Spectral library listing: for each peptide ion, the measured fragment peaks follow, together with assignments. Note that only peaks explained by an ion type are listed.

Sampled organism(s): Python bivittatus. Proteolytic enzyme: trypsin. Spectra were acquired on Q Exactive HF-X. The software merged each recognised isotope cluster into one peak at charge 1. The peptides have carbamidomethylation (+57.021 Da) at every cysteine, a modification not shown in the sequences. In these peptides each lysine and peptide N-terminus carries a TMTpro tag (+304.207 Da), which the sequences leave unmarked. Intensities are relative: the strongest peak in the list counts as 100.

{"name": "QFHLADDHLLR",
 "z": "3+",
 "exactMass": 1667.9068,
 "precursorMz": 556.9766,
 "mz_array": [110.072,112.087,120.081,158.092,175.119,223.155,251.150,253.093,257.140,271.176,285.135,288.203,305.214,366.177,368.120,398.217,401.287,405.278,433.273,439.157,476.763,521.319,538.346,552.347,580.342,636.344,653.373,689.405,717.400,768.400,802.490,821.428,822.411,830.484,839.437,901.521,935.494,952.521,1016.549,1089.580,1131.575,1236.647,1240.638,1268.635,1668.911],
 "intensity_array": [100,1,12,2,19,5,7,2,5,1,4,5,3,3,3,1,5,5,41,4,1,3,43,15,60,1,20,53,32,14,2,2,2,5,43,2,1,28,3,9,9,6,5,3,6],
 "ann": ["immonium H","immonium R-NH3","immonium F","y1-NH3","y1","int. HL-CO","int. HL","int. DH","int. FH-CO","y2-NH3","int. FH","y2","tag ion","int. DHL","int. DDH","int. FHL","y3","a1","b1","int. ADDH","y8^2","y4-NH3","y4","a2","b2","y5-NH3","y5","a3","b3","y6","a4","y7-H2O","y7-NH3","b4","y7","b5","y8-NH3","y8","b6","y9","b7","y10","a8","b8","precursor"]}
Est. probability: 99%

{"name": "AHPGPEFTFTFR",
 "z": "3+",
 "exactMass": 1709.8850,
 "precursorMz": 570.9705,
 "mz_array": [110.072,112.087,120.081,155.081,158.092,175.119,199.108,221.128,227.103,231.113,235.119,249.123,284.124,305.161,305.214,322.187,348.257,374.171,376.251,381.177,406.209,423.235,485.316,513.311,553.277,610.362,667.383,671.351,818.420,893.480,929.452,947.463,1026.505,1044.515,1083.522,1101.537,1123.581,1180.571,1198.589,1317.640,1710.894],
 "intensity_array": [67,3,15,25,5,26,17,6,23,3,3,6,9,6,13,5,21,6,100,7,4,7,44,97,3,4,12,27,55,3,11,30,3,43,4,57,3,3,28,3,3],
 "ann": ["immonium H","immonium R-NH3","immonium F","int. PG","y1-NH3","y1","int. PE-CO","int. FT-CO","int. PE","int. FT-H2O","int. HP","int. FT","int. GPE","y2-NH3","tag ion","y2","a1","int. PEF","b1","int. PGPE","y3-NH3","y3","a2","b2","y4-NH3","b3","b4","y5","y6","b6","y7-H2O","y7","y8-H2O","y8","y9-H2O","y9","b8-H2O","y10-H2O","y10","y11-H2O","precursor"]}
Est. probability: 99%

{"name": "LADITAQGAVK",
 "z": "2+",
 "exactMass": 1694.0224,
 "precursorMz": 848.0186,
 "mz_array": [305.214,390.304,418.298,451.320,489.335,550.388,604.363,621.425,678.447,689.452,717.446,789.482,800.484,806.505,818.496,839.014,871.520,877.543,889.531,978.591,989.595,1017.590,1074.610,1091.675,1145.649,1206.701,1244.718,1277.738,1695.030],
 "intensity_array": [15,8,23,40,11,13,39,7,20,3,16,5,2,9,14,3,5,11,11,13,2,13,8,11,15,5,10,9,100],
 "ann": ["tag ion","a1","b1","y1","b2","y2","b3","y3","y4","a4","b4","y5-NH3","b5-H2O","y5","b5","precursor-H2O^2","b6-H2O","y6","b6","y7","a7","b7","b8","y8","b9","y9","b10","y10","precursor"]}
Est. probability: 99%

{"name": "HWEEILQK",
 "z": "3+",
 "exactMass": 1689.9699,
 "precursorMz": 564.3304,
 "mz_array": [110.072,159.092,221.640,241.082,259.092,305.214,316.129,414.278,442.273,443.722,445.172,451.320,561.368,562.351,579.379,600.358,628.353,692.463,729.400,757.395,805.546,886.438,999.520],
 "intensity_array": [31,57,3,3,6,20,6,18,94,64,8,66,14,32,43,12,29,37,18,100,6,14,19],
 "ann": ["immonium H","immonium W","b1^2","int. EE-H2O","int. EE","tag ion","int. WE","a1","b1","b4^2","int. WEE","y1","y2-H2O","y2-NH3","y2","a2","b2","y3","a3","b3","y4","b4","b5"]}
Est. probability: 99%